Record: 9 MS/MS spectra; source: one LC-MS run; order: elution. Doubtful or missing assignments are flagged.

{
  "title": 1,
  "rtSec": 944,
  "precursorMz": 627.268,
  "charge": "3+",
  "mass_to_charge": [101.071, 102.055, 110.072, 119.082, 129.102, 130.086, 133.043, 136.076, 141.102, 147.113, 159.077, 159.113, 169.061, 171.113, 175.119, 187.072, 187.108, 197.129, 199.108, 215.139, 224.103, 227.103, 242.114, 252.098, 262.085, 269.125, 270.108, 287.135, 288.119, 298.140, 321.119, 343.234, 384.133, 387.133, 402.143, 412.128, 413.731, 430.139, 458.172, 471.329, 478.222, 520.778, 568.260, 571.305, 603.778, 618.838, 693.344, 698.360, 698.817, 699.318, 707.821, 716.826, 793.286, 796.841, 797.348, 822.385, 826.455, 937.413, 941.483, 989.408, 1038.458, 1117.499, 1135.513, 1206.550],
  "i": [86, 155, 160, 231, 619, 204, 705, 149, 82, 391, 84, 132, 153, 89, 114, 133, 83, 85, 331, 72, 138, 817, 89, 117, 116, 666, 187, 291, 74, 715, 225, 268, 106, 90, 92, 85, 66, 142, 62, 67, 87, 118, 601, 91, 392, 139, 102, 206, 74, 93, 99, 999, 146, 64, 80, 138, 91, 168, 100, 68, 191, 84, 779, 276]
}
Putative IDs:
1. EGTC(+57.02)PEAPTDEC(+119.00)KPVK - good, 90%
Mods: carbamidomethylation on C4 and cysteinylation on C12
From protein: Serotransferrin (TF, P02787)
Location: 347-362
Annotated peaks: y1 = 147.11, y3 = 343.23, y4 = 471.33, y5 = 693.34, y6 = 822.39, y7 = 937.41, y8 = 1038.46, y9 = 1135.51, y9++ = 568.26, y10 = 1206.55, y10++ = 603.78, y12++ = 716.83, y13++ = 796.84, b2 = 187.07, b3 = 288.12, y1-H2O = 129.10, y1-NH3 = 130.09, y9-H2O = 1117.50, y12-H2O++ = 707.82, b2-H2O = 169.06, b3-H2O = 270.11, b4-H2O = 430.14, a1 = 102.06, a2 = 159.08, internal-PT-CO = 171.11, internal-PV = 197.13, internal-PT = 199.11, internal-PE = 227.10, internal-TC(+57.02) = 262.09, internal-PEA = 298.14, internal-C(+57.02)PE = 387.13, internal-C(+57.02)PEA = 458.17, internal-PTDEC(+119.00)K = 793.29, imm C(cam) = 133.04, y13++ iso1 = 797.35

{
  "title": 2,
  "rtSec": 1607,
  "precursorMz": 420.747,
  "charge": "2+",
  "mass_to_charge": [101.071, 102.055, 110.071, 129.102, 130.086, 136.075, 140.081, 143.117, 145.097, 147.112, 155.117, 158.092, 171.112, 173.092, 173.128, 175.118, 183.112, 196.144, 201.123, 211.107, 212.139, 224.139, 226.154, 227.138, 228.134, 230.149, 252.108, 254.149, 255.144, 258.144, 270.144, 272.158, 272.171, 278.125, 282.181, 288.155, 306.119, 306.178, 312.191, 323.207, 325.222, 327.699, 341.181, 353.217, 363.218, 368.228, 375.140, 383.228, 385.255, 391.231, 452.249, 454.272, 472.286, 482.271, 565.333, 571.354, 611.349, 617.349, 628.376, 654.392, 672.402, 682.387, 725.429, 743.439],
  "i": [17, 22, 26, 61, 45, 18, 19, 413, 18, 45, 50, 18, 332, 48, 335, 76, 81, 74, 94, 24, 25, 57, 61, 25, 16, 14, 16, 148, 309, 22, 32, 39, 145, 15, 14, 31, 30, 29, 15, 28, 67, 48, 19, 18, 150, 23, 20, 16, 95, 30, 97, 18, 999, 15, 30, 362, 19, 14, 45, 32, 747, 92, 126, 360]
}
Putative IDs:
1. GLP(+15.99)APIEK - speculative, 15%
2. GLPAP(+15.99)IEK - speculative, 15%
Annotated peaks (best match): y1 = 147.11, b2 = 171.11, b5 = 452.25, b6 = 565.33, y1-H2O = 129.10, y1-NH3 = 130.09, y2-H2O = 258.14, y7-H2O++ = 383.23, a2 = 143.12, imm E = 102.06

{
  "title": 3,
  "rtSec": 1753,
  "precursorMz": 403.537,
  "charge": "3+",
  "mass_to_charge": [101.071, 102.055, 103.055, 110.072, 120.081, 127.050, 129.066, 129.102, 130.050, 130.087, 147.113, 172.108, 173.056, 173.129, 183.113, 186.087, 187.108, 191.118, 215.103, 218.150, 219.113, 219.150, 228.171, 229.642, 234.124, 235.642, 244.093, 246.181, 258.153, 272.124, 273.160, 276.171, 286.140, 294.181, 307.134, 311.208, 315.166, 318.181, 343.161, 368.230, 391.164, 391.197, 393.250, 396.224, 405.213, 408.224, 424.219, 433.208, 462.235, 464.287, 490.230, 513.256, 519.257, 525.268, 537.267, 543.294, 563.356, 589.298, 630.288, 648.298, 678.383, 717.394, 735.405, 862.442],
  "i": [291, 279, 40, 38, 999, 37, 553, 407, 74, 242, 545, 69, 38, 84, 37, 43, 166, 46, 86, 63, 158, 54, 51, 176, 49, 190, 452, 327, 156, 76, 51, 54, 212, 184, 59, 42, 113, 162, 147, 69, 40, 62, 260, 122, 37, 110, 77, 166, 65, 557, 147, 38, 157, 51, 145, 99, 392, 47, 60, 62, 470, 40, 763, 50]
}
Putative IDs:
1. FKDLGE(-18.01)ENFK - tentative, 50%
2. FKD(-18.01)LGEENFK - speculative, 35%
From protein: Albumin (ALB, P02768)
Location: 35-44
Annotated peaks (best match): y1 = 147.11, y2 = 294.18, y3 = 408.22, y4 = 537.27, y5 = 648.30, b2 = 276.17, b3 = 391.20, y1-H2O = 129.10, y1-NH3 = 130.09, y4-H2O = 519.26, y5-H2O = 630.29, b5-H2O = 543.29, internal-DLG = 286.14, internal-ENF = 391.16, imm E = 102.06, imm F = 120.08

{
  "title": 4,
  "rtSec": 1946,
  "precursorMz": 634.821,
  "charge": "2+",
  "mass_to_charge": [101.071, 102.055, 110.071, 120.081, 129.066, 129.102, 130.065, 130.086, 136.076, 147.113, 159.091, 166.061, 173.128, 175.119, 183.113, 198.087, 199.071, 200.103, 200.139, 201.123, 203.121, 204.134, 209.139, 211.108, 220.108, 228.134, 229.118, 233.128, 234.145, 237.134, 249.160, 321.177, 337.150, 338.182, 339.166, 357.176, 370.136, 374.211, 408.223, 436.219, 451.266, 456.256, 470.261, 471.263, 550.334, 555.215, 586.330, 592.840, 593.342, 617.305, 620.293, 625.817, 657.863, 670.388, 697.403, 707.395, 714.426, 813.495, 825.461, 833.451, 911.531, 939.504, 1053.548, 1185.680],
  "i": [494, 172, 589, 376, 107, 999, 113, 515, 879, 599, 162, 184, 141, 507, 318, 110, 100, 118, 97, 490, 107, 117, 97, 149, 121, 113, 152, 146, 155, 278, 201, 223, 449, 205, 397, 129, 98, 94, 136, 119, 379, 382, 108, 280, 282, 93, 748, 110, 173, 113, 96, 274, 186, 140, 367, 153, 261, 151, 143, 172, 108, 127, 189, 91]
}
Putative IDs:
1. QSNNQFVLYR - firm, 99%
Mods: none
From protein: Kininogen-1 (KNG1, P01042)
Location: 49-58
Annotated peaks: y1 = 175.12, y2 = 338.18, y3 = 451.27, y4 = 550.33, y5 = 697.40, y6 = 825.46, y7 = 939.50, y8 = 1053.55, b2-H2O = 198.09, b2-NH3 = 199.07, b5-NH3 = 555.22, a1 = 101.07, p-H2O++ = 625.82, imm F = 120.08, imm Y = 136.08

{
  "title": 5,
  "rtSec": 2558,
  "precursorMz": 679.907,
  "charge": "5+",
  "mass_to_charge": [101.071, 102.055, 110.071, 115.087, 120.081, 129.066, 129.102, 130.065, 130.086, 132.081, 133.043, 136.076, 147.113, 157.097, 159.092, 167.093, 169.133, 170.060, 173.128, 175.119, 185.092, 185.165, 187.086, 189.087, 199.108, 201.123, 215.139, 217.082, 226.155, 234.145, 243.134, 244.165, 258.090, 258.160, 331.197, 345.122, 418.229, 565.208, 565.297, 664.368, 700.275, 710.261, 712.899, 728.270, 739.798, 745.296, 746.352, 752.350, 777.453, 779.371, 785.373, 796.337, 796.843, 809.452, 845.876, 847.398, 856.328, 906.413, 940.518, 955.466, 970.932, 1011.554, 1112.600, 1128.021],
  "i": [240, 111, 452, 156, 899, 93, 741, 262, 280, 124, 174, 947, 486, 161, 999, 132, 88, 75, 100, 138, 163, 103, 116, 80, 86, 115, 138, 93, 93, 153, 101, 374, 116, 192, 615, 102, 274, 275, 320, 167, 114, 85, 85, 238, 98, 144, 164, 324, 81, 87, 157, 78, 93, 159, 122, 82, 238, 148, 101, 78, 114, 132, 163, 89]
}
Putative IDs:
1. SPC(+57.02)YGYQWVSEEHEEAHH(+57.02)TAYLVFSPSK - speculative, 20%
2. SPC(+57.02)YGYQWVSEEHEEAH(+57.02)HTAYLVFSPSK - speculative, 20%
3. SPC(+57.02)YGYQWVSEEH(+57.02)EEAHHTAYLVFSPSK - speculative, 20%
4. SPC(+57.02)YGYQWVSEEHEE(+57.02)AHHTAYLVFSPSK - speculative, 5%
Annotated peaks (best match): y1 = 147.11, y2 = 234.15, y3 = 331.20, y4 = 418.23, y5 = 565.30, y6 = 664.37, y7 = 777.45, y8 = 940.52, y9 = 1011.55, y10 = 1112.60, y16++ = 955.47, y19++ = 1128.02, y19+++ = 752.35, y20+++ = 785.37, y21+++ = 847.40, b2 = 185.09, b3 = 345.12, b5 = 565.21, b6 = 728.27, b7 = 856.33, y1-H2O = 129.10, y1-NH3 = 130.09, b6-H2O = 710.26, a2 = 157.10, a6 = 700.28, internal-SE-CO = 189.09, internal-SE = 217.08, internal-PC(+57.02) = 258.09, imm Q = 101.07, imm E = 102.06, imm H = 110.07, imm F = 120.08, imm C(cam) = 133.04, imm Y = 136.08, imm W = 159.09

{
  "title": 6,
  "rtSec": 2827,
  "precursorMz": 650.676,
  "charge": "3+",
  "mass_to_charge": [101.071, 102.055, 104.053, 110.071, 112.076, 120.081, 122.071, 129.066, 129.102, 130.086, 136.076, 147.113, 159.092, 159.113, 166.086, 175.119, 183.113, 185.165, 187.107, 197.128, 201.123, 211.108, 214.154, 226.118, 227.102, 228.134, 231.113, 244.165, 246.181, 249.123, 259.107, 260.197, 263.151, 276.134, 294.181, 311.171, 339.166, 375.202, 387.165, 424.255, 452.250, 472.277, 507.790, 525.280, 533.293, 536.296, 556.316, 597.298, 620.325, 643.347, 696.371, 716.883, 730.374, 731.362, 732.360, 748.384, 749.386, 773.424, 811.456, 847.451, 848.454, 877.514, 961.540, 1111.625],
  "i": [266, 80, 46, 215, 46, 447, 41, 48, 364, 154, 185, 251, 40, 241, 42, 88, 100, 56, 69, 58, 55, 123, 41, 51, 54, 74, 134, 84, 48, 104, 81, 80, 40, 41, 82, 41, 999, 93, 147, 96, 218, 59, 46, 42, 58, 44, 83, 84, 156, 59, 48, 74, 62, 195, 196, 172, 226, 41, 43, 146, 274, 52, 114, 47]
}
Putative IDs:
1. EFQLFSSPHGK(+57.02)DLLFK - fair, 65%
Annotated peaks: y1 = 147.11, y2 = 294.18, y7 = 877.51, y8++ = 507.79, y9 = 1111.63, y9++ = 556.32, y11++ = 643.35, y12++ = 716.88, y13++ = 773.42, y1-H2O = 129.10, y1-NH3 = 130.09, b2-H2O = 259.11, b3-H2O = 387.17, a1 = 102.06, a2 = 249.12, imm Q = 101.07, imm H = 110.07, imm F = 120.08

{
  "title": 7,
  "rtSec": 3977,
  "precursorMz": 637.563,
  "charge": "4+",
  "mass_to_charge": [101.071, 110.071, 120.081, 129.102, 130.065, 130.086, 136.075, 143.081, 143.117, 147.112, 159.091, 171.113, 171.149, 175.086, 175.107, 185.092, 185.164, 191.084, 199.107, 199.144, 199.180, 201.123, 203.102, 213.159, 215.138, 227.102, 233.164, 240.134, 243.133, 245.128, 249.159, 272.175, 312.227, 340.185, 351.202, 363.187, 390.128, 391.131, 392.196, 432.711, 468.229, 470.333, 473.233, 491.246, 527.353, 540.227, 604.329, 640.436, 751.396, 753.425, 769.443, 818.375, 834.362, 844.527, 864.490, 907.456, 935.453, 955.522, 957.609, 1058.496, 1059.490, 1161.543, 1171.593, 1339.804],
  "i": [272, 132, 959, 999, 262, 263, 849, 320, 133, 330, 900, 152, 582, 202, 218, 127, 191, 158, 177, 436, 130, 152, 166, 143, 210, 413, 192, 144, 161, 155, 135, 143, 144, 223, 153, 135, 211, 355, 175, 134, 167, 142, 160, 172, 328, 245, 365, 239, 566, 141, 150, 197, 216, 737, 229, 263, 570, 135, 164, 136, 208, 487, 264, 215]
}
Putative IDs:
1. SM(+15.99)GGKEDLIWELLNQAQEHFGK as its M+1 isotope - speculative, 30%
Annotated peaks: y1 = 147.11, y3 = 351.20, y9 = 1058.50, b8 = 834.36, y1-H2O = 129.10, y1-NH3 = 130.09, imm Q = 101.07, imm H = 110.07, imm F = 120.08, imm W = 159.09, y9 iso1 = 1059.49

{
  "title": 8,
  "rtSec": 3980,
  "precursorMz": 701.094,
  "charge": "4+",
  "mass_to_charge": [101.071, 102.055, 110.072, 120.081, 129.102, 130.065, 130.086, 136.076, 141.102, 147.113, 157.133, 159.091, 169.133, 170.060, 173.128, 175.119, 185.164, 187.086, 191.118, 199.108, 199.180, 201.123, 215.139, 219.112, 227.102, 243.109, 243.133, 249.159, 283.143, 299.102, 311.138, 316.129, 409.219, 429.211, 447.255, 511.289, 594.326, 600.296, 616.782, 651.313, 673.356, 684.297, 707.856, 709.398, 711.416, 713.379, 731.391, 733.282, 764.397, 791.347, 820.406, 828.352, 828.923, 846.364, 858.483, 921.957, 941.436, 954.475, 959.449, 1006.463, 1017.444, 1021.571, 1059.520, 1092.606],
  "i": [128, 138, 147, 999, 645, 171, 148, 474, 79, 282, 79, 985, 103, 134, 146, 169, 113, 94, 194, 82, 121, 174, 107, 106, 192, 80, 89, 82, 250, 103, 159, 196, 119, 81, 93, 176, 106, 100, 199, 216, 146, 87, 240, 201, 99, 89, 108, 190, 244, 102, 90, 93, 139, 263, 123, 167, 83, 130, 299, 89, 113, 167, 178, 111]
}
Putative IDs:
1. (+27.99)-SMGGKEDLIWELLNQAQEHFGKDK - fair, 75%
Annotated peaks: y1 = 147.11, y4 = 447.26, y5 = 594.33, y9 = 1059.52, y11++ = 651.31, y12++ = 707.86, y13++ = 764.40, y14++ = 828.92, y15++ = 921.96, b7 = 733.28, b8 = 846.36, b9 = 959.45, y1-H2O = 129.10, y1-NH3 = 130.09, y6-H2O = 713.38, y14-NH3++ = 820.41, b8-H2O = 828.35, b9-H2O = 941.44, internal-EL-CO = 215.14, internal-NQ = 243.11, internal-EL = 243.13, internal-WE = 316.13, internal-IWE = 429.21, imm Q = 101.07, imm E = 102.06, imm H = 110.07, imm F = 120.08, imm W = 159.09

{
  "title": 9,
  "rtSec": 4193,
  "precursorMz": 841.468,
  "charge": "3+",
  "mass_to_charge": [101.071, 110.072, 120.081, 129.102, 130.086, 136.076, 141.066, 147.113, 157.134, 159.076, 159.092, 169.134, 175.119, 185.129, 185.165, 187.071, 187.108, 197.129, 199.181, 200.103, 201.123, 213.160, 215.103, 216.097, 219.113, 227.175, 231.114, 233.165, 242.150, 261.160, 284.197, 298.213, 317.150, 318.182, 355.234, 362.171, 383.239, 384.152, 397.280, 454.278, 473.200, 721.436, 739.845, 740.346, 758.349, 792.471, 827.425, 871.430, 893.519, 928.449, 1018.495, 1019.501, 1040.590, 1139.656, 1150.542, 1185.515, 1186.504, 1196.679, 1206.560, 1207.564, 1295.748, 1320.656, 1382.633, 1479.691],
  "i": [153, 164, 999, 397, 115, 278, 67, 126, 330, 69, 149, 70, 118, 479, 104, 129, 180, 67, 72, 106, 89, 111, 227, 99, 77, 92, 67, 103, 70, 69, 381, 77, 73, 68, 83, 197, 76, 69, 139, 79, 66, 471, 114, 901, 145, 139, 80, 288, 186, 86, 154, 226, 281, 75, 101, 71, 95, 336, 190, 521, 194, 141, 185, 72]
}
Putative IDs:
1. ADSQAQLLLSTVVGVFTAPGLH(+57.02)LK - fair, 70%
Annotated peaks: y1 = 147.11, y3 = 454.28, y6 = 721.44, y7 = 792.47, y8 = 893.52, y9 = 1040.59, y10 = 1139.66, y11 = 1196.68, y12 = 1295.75, b2 = 187.07, b5 = 473.20, b8 = 827.43, y1-H2O = 129.10, y1-NH3 = 130.09, b4-H2O = 384.15, a2 = 159.08, internal-QLL = 355.23, imm Q = 101.07, imm H = 110.07, imm F = 120.08

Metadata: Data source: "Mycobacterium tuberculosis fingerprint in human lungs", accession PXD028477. Species listed for the study: Homo sapiens and Mycobacterium tuberculosis H37Rv. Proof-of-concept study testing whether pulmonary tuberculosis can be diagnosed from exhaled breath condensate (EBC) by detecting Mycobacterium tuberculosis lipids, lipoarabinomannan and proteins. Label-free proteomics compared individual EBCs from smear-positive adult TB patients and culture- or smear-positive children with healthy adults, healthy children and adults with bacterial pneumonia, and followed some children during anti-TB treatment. Sample details: material: exhaled breath condensate; extract: total protein, trypsin digest. Digested with trypsin. The peptides were measured on Q Exactive HF-X.